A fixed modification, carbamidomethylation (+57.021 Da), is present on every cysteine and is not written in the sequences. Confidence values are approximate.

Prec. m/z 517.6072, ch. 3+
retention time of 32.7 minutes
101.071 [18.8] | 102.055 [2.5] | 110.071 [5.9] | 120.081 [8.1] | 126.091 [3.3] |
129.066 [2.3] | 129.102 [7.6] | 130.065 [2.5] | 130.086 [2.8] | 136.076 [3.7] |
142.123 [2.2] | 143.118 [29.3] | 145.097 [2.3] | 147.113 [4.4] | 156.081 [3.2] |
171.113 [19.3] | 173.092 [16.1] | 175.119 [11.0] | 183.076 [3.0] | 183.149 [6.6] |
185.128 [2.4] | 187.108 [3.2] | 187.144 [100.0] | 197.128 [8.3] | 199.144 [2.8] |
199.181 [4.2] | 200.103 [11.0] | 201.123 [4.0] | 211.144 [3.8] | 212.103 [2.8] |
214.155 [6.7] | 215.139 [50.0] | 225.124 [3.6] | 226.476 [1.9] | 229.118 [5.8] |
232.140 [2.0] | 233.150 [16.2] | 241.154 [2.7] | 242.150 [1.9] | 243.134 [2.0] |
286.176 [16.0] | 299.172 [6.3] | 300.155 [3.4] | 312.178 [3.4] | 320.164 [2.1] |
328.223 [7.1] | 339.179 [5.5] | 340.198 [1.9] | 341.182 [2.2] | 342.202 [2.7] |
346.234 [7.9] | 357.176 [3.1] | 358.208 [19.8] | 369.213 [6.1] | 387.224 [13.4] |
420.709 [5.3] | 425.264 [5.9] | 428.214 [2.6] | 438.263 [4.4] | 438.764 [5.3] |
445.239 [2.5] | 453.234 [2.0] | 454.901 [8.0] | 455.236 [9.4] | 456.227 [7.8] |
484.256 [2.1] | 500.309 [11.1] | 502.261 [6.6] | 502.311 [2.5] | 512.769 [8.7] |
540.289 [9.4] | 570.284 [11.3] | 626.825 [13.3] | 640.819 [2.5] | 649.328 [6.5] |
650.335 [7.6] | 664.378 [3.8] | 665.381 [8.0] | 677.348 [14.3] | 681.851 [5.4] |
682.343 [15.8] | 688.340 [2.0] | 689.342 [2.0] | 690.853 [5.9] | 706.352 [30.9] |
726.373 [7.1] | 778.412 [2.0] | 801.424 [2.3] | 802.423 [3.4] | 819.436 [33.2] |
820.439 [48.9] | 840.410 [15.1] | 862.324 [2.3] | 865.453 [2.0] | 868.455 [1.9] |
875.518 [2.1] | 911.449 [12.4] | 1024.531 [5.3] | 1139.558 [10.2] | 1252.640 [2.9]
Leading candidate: VAQIDLAYHDIHR, probability 99%
Modifications: none
Chemical formula: C69H107N21O20
Precursor mass error: -0.2 ppm
Share of listed intensity explained: 31%
Backbone bonds with an ion: 12 of 12
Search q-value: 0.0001
Precursor neutral mass: 1549.800 Da
Order not shown by the fragments: none
Annotation: 101.071: immonium Q; 110.071: immonium H; 136.076: immonium Y; 143.118: a2; 171.113: b2; 175.119: y1; 299.172: b3; 300.155: DLA internal; 312.178: y2; 339.179: y5++; 342.202: IDL internal; 357.176: QID internal; 420.709: y6++; 425.264: y3; 428.214: AQID internal; 456.227: y7++; 512.769: y8++; 540.289: y4; 570.284: y9++; 626.825: y10++; 677.348: y5; 681.851: y11-H2O++; 682.343: y11-NH3++; 690.853: y11++; 726.373: y12++; 840.410: y6; 911.449: y7; 1024.531: y8; 1139.558: y9; 1252.640: y10

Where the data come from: Protease for the digest: trypsin. Run on Orbitrap Exploris 480, fragmented with HCD.